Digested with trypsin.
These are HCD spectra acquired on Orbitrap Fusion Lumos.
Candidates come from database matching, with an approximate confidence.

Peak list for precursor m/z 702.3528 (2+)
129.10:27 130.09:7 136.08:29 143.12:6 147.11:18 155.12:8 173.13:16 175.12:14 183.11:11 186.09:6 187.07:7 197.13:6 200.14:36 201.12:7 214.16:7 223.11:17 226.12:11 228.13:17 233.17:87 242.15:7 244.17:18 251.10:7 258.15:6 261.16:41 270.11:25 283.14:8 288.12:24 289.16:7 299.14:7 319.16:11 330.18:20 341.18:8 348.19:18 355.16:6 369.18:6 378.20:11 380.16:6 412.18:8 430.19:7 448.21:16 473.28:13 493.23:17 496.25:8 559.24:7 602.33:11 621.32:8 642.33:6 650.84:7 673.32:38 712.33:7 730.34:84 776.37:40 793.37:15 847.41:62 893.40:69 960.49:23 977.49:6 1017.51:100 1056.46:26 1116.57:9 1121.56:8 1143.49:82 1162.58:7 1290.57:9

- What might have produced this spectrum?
  ADTVGLAC(+71.04)EAINR
Confidence in the match: 0.90

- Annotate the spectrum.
  175.12 (y(1)), 289.16 (y(2)), 473.28 (y(4)), 602.33 (y(5)), 776.37 (y(6)), 847.41 (y(7)), 960.49 (y(8)), 1017.51 (y(9)), 1116.57 (y(10)), 187.07 (b(2)), 288.12 (b(3)), 270.11 (b(3)-H2O), 369.18 (b(4)-H2O), 242.15 (int. GLA), 258.15 (int. TVG)

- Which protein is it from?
  DnaJ homolog subfamily C member 13 (DNAJC13, O75165), residues 2103 to 2115.

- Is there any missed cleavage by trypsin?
  Zero missed sites.

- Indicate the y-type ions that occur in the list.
  y1, y2, y4, y5, y6, y7, y8, y9 and y10.

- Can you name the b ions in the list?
  b2 and b3.